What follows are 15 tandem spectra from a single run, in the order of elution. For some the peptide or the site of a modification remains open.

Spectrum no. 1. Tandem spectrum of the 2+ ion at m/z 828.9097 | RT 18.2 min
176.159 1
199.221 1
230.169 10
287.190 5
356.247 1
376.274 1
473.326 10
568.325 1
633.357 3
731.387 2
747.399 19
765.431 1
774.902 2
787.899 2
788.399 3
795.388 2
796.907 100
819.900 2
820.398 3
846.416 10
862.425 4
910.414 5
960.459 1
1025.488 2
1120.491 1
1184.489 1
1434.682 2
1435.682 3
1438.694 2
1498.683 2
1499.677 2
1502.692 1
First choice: (tmt)-GPM(ox)TYN(deam)NC(cam)PK(tmt)
Probability correct: 98%
Mass error: -0.3 ppm; Explained intensity: 89%; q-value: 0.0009; Residues whose order the peaks leave open: P2-T4
Ions assigned: {"796.907": "parent-64^2", "747.399": "y4", "230.169": "cleaved tag", "846.416": "b6-64", "473.326": "y2", "910.414": "b6", "287.190": "b1", "862.425": "y5", "633.357": "y3", "820.398": "parent-17^2", "1025.488": "y6", "819.900": "parent-18^2", "795.388": "b5", "731.387": "b5-64", "376.274": "y1", "960.459": "b7-64", "1120.491": "b8-64", "356.247": "a2", "568.325": "b4-64", "1184.489": "b8"}

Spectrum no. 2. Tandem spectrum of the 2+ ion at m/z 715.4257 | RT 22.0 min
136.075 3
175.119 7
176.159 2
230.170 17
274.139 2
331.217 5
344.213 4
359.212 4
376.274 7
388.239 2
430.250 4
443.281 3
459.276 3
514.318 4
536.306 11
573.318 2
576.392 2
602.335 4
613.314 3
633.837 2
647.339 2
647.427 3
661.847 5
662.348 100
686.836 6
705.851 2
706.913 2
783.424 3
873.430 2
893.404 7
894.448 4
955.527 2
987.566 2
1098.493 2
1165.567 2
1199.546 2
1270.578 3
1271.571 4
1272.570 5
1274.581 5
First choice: (tmt)-NVAGPDATVK(tmt)
Probability correct: 90%
Mass error: +1.8 ppm; Explained intensity: 19%; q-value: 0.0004; Residues whose order the peaks leave open: G4-D6, T8-V9
Ions assigned: {"230.170": "cleaved tag", "376.274": "y1", "344.213": "b1", "514.318": "b3", "647.427": "y4", "443.281": "b2", "783.424": "b6", "576.392": "y3", "706.913": "parent-17^2", "987.566": "y8"}

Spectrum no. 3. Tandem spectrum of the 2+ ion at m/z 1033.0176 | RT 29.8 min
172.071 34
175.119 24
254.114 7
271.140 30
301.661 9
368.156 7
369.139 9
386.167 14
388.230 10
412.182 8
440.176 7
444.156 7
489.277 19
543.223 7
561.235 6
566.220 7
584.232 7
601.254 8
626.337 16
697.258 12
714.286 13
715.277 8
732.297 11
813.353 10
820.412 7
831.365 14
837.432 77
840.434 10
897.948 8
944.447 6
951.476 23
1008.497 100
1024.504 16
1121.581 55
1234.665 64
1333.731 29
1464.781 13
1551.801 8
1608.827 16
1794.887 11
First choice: NGVDAGSMVLLGNPNHTNVR
Probability correct: 99%
Mass error: +1.7 ppm; Explained intensity: 92%; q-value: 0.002; Residues whose order the peaks leave open: N1-G2, P14-N15, N18-V19
Ions assigned: {"1008.497": "y9", "837.432": "y7", "1234.665": "y11", "1121.581": "y10", "172.071": "b2", "271.140": "b3", "1333.731": "y12", "175.119": "y1", "951.476": "y8", "489.277": "y4", "1024.504": "parent-17^2", "626.337": "y5", "1608.827": "y15", "386.167": "b4", "831.365": "b9", "714.286": "b8-18", "1464.781": "y13", "1794.887": "y17", "732.297": "b8", "813.353": "b9-18", "388.230": "y3", "840.434": "y16^2", "369.139": "b4-17", "715.277": "b8-17", "1551.801": "y14", "601.254": "b7", "897.948": "y17^2", "820.412": "y7-17", "368.156": "b4-18", "584.232": "b7-17", "440.176": "b5-17", "254.114": "b3-17", "944.447": "b10"}

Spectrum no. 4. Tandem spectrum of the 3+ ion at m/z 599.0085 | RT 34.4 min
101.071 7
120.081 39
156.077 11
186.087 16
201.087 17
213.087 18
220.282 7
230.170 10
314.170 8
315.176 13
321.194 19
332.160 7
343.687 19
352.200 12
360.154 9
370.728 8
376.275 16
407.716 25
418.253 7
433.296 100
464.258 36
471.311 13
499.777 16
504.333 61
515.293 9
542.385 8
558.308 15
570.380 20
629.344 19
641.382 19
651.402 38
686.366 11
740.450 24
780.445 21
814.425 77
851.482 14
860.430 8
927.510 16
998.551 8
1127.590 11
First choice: (tmt)-HLLNQVDVMPGVSR isolated at M+1
Probability correct: 40%
Ions assigned: {"230.170": "cleaved tag", "515.293": "y5", "860.430": "y8", "101.071": "imm. Q", "418.253": "b5^2"}

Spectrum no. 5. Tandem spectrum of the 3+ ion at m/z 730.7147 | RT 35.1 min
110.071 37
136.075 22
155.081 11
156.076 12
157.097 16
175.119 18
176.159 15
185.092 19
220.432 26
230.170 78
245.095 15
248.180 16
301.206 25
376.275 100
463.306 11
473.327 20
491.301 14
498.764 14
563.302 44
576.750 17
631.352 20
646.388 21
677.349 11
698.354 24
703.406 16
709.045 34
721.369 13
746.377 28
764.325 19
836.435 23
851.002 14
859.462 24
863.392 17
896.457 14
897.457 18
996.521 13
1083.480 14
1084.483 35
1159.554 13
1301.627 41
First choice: no reliable match

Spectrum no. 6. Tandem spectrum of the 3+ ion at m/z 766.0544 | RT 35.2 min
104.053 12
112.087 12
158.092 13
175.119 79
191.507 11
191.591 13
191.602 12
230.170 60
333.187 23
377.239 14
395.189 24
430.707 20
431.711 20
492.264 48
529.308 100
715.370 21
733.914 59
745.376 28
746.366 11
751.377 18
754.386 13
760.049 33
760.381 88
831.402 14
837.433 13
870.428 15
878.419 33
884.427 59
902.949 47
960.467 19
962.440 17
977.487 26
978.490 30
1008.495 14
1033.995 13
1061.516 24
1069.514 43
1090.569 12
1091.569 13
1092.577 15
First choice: (tmt)-FDNNSAVLLNNQGEPVGTR, carrying a sodium ion in place of a proton (+21.982 Da) at an undetermined site
Probability correct: 90%
Ions assigned: {"529.308": "y5", "760.381": "parent-17^3", "175.119": "y1", "230.170": "cleaved tag", "492.264": "b2", "902.949": "y17^2", "878.419": "b6", "760.049": "parent-18^3", "978.490": "b7 isotope", "977.487": "b7", "333.187": "y3", "960.467": "y18^2", "1092.577": "b8 2nd isotope", "377.239": "b1", "158.092": "y1-17", "1091.569": "b8 isotope", "1090.569": "b8", "112.087": "imm. R-17"}

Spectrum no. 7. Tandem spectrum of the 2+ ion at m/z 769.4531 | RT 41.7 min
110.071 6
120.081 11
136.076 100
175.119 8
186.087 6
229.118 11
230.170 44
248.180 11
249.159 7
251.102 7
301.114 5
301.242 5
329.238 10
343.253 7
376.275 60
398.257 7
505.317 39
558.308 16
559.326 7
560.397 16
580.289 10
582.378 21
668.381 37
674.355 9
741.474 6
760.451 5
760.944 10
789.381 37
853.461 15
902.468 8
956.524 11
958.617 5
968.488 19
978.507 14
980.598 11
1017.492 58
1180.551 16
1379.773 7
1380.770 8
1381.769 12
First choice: (tmt)-VNDAVIDAIK(tmt) with a sodium ion in place of a proton (+21.982 Da); the site is not settled
Probability correct: 40%
Ions assigned: {"376.275": "y1", "230.170": "cleaved tag", "558.308": "b3", "560.397": "y3", "978.507": "b7", "980.598": "y7", "760.944": "parent-17^2", "329.238": "b1", "760.451": "parent-18^2", "301.114": "internal NDA", "301.242": "a1"}

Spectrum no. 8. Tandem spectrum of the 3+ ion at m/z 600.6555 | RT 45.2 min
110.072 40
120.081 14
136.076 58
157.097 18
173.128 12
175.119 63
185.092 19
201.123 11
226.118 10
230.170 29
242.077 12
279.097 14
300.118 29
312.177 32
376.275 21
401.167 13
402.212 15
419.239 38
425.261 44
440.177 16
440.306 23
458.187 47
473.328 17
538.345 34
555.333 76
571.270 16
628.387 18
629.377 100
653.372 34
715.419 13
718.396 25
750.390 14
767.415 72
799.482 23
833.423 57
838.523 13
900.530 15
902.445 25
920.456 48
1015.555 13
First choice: (tmt)-PIDYDSLNDILHR
Probability correct: 99%
Mass error: +1.7 ppm; Explained intensity: 60%; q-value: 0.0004; Residues whose order the peaks leave open: P1-I2
Ions assigned: {"555.333": "b3", "767.415": "y6", "175.119": "y1", "136.076": "imm. Y", "833.423": "b5", "920.456": "b6", "425.261": "y3", "110.072": "imm. H", "653.372": "y5", "538.345": "y4", "312.177": "y2", "230.170": "cleaved tag", "718.396": "b4", "902.445": "b6-18", "440.306": "b2", "279.097": "internal DY", "750.390": "y6-17", "173.128": "internal SL-28", "201.123": "internal SL"}

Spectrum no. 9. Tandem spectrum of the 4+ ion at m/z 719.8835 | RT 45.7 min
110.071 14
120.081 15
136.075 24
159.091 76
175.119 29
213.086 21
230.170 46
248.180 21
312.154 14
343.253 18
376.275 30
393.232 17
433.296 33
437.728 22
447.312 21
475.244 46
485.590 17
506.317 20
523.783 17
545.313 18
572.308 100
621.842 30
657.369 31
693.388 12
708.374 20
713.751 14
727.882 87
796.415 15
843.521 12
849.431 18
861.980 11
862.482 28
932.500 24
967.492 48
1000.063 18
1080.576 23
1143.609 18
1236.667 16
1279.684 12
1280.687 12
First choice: (tmt)-DSIYTTGLVGWPDVPHID(-h2o)HDAK(tmt)
Probability correct: 45%
Competing matches: (tmt)-DSIYTTGLVGWPDVPHIDHD(-h2o)AK(tmt) (45%)
Same sequence; the site is what is uncertain.
Ions assigned (best match): {"572.308": "y8^2", "727.882": "y11^2", "159.091": "imm. W", "967.492": "b7", "230.170": "cleaved tag", "376.275": "y1", "621.842": "y9^2", "136.075": "imm. Y", "1080.576": "b8", "213.086": "internal PD", "447.312": "y2", "708.374": "b4", "849.431": "y13^2", "1143.609": "y8", "545.313": "b3", "523.783": "y7^2", "485.590": "y11^3", "1236.667": "b10", "796.415": "y5", "110.071": "imm. H", "312.154": "internal PDV"}

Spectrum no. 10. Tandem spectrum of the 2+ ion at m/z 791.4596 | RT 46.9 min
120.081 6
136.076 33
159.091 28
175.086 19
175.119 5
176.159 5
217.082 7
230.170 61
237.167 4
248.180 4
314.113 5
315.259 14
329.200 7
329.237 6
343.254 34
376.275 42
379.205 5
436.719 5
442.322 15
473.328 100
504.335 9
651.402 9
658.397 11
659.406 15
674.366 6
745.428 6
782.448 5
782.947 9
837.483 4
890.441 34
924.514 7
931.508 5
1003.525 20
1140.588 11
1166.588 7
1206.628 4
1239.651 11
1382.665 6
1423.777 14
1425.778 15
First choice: (tmt)-LVSESWFQK(tmt)
Probability correct: 99%
Mass error: +4.9 ppm; Explained intensity: 47%; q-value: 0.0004; Residues whose order the peaks leave open: S3-E4
Ions assigned: {"230.170": "cleaved tag", "376.275": "y1", "343.254": "b1", "159.091": "imm. W", "442.322": "b2", "315.259": "a1", "1239.651": "y8", "658.397": "b4", "1140.588": "y7", "651.402": "y3", "504.335": "y2", "782.947": "parent-17^2", "924.514": "y5", "745.428": "b5", "120.081": "imm. F", "782.448": "parent-18^2", "931.508": "b6", "837.483": "y4", "1206.628": "b8"}

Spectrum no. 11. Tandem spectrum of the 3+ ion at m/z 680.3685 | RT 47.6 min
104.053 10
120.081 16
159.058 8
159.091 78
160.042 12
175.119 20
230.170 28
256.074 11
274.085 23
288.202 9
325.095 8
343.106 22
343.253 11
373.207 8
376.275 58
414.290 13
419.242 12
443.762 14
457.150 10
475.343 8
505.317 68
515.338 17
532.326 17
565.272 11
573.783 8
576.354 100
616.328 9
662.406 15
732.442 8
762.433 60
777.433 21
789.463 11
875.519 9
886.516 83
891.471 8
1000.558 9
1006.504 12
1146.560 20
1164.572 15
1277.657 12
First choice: (tmt)-IATFDNDGTLWAEK(tmt)
Probability correct: 99%
Mass error: +2.9 ppm; Explained intensity: 64%; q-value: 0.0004; Residues whose order the peaks leave open: G8-T9
Ions assigned: {"576.354": "y3", "159.091": "imm. W", "505.317": "y2", "762.433": "y4", "376.275": "y1", "230.170": "cleaved tag", "777.433": "b5", "1146.560": "b9-18", "515.338": "b3", "120.081": "imm. F", "1164.572": "b9", "662.406": "b4", "414.290": "b2", "1277.657": "b10", "1006.504": "b7", "343.253": "b1", "875.519": "y5", "373.207": "y4-17^2", "891.471": "b6"}

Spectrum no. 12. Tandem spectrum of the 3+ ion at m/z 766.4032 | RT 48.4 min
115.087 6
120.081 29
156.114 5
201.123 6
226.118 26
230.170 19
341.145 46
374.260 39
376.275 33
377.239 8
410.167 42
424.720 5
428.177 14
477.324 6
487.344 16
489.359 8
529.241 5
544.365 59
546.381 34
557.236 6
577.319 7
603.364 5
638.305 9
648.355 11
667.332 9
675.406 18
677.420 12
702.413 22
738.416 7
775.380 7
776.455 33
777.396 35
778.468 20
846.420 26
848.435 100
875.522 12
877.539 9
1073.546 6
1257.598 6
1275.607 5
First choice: (tmt)-EAFAEAPQDSFVT(-h2o)M(ox)GIK(tmt)
Probability correct: 90%
Mass error: +2.7 ppm; Explained intensity: 57%; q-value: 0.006; Residues whose order the peaks leave open: E1-F3, P7-Q8, D9-S10, T13-M14
Ions assigned: {"848.435": "b6", "341.145": "internal PQD", "777.396": "b5", "546.381": "y3", "776.455": "y5", "376.275": "y1", "120.081": "imm. F", "226.118": "internal PQ", "230.170": "cleaved tag", "675.406": "y4-18", "428.177": "internal PQDS", "875.522": "y6", "648.355": "b4", "489.359": "y2", "577.319": "b3", "1073.546": "b8", "1257.598": "b10-18", "1275.607": "b10"}

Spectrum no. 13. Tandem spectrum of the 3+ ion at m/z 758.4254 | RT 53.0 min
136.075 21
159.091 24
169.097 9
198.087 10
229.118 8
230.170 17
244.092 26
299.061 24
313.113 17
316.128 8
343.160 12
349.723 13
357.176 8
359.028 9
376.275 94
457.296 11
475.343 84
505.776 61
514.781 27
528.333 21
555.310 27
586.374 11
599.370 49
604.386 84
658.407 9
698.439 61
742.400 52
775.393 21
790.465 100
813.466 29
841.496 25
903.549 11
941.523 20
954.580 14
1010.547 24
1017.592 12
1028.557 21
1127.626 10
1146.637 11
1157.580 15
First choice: (tmt)-NIAAVDQSVENLWEVK(tmt)
Probability correct: 99%
Mass error: +3.3 ppm; Explained intensity: 68%; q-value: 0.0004; Residues whose order the peaks leave open: N1-I2
Ions assigned: {"790.465": "y4", "376.275": "y1", "475.343": "y2", "604.386": "y3", "698.439": "b5", "599.370": "b4", "813.466": "b6", "244.092": "internal DQ", "159.091": "imm. W", "1010.547": "b8-18", "528.333": "b3", "1028.557": "b8", "941.523": "b7", "230.170": "cleaved tag", "1017.592": "y6", "343.160": "internal VDQ", "586.374": "y3-18", "903.549": "y5", "1146.637": "y7", "457.296": "b2", "1127.626": "b9", "316.128": "internal WE", "229.118": "internal VE", "357.176": "internal ENL"}

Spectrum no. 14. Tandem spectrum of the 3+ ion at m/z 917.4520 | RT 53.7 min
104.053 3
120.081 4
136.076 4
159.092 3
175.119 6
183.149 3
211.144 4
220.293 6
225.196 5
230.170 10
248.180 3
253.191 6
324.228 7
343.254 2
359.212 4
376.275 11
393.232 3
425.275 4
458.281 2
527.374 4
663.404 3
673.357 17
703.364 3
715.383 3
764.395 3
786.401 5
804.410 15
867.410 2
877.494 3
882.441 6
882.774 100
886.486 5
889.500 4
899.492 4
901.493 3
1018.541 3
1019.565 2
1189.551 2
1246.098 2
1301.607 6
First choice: (tmt)-SLDELN(deam)SMTVAGIEGYSSLDYVR isolated at M+1
Probability correct: 40%
Competing matches: (tmt)-SLDELNSMTVAGIEGYSSLDYVR isolated at M+2 (20%)
The extra dalton could be deamidation or an isotope peak.
Ions assigned (best match): {"230.170": "cleaved tag", "175.119": "y1", "136.076": "imm. Y", "104.053": "imm. M"}

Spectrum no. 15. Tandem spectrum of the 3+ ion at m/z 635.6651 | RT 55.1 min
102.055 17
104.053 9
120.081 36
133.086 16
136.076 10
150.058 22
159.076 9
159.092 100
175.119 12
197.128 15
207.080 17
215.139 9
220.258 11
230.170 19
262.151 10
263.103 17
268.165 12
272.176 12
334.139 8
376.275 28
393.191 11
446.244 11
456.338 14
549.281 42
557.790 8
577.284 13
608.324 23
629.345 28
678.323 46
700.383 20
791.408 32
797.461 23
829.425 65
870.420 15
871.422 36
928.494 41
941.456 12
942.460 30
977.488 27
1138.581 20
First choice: (tmt)-GVAGDAEVWLEGVMSR
Probability correct: 99%
Mass error: +3.7 ppm; Explained intensity: 53%; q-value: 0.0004; Residues whose order the peaks leave open: G1-D5, G12-V13
Ions assigned: {"159.092": "imm. W", "829.425": "b7", "678.323": "y6", "549.281": "y5", "928.494": "b8", "791.408": "y7", "629.345": "b5", "977.488": "y8", "700.383": "b6", "230.170": "cleaved tag", "102.055": "imm. E", "175.119": "y1", "393.191": "y3", "262.151": "y2", "104.053": "imm. M"}

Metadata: This sample is of Oceanidesulfovibrio marinus origin. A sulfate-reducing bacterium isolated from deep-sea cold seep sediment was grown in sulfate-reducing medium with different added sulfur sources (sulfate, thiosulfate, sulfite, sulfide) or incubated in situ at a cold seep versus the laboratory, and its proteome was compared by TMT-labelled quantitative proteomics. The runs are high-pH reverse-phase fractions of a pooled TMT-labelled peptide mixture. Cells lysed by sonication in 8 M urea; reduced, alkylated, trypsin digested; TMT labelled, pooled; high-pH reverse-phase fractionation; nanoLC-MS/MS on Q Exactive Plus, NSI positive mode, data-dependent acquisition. Proteins were cut into peptides with trypsin. The instrument in this experiment was Q Exactive Plus; ions were fragmented by HCD.